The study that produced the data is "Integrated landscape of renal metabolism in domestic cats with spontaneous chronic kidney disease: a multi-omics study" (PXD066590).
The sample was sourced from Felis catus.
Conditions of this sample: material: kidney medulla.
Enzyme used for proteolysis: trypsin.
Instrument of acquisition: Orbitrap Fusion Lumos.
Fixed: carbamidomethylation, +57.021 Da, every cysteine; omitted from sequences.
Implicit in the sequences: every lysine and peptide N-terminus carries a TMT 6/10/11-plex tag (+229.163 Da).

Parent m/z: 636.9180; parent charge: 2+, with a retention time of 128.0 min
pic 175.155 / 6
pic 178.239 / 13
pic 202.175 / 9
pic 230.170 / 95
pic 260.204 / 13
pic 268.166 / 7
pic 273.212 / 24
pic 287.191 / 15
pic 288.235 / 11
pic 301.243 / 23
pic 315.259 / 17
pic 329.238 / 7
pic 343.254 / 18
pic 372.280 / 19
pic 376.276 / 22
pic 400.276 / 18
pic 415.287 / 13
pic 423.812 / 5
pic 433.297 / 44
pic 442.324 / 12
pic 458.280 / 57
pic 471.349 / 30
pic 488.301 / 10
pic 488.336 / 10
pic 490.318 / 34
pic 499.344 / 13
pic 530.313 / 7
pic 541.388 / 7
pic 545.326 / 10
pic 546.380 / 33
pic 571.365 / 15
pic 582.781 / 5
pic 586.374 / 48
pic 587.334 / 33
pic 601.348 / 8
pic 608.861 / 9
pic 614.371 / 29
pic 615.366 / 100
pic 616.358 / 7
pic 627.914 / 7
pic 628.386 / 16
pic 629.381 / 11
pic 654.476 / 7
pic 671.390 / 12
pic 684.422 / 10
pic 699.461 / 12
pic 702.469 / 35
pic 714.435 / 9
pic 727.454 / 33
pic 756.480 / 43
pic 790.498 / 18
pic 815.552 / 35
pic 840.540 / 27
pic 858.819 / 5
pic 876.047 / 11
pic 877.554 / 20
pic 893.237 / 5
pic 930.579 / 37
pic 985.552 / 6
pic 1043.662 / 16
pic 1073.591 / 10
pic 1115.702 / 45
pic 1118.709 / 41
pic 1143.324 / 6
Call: IDLGVLGK (0.99)
Formula: C53[13C]8H107N11[15N]2O15
Calculated monoisotopic mass: 1271.8219 Da
Error: -0.3 ppm
Intensity explained: 39%
Cleavages seen: 7 of 7
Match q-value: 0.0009
Protein match: Phosphoglucomutase 1 (PGM1, A0ABI7YEA0)
Residues: 183-190
Organism: Felis catus
Order taken from the database: none
Peaks accounted for:
m/z 230.170: intact tag
m/z 315.259: a1
m/z 343.254: b1
m/z 376.276: y1
m/z 415.287: y2-H2O
m/z 433.297: y2
m/z 458.280: b2
m/z 546.380: y3
m/z 571.365: b3
m/z 627.914: prec-H2O++
m/z 628.386: b4
m/z 699.461: a5
m/z 702.469: y5
m/z 727.454: b5
m/z 815.552: y6
m/z 840.540: b6
m/z 930.579: y7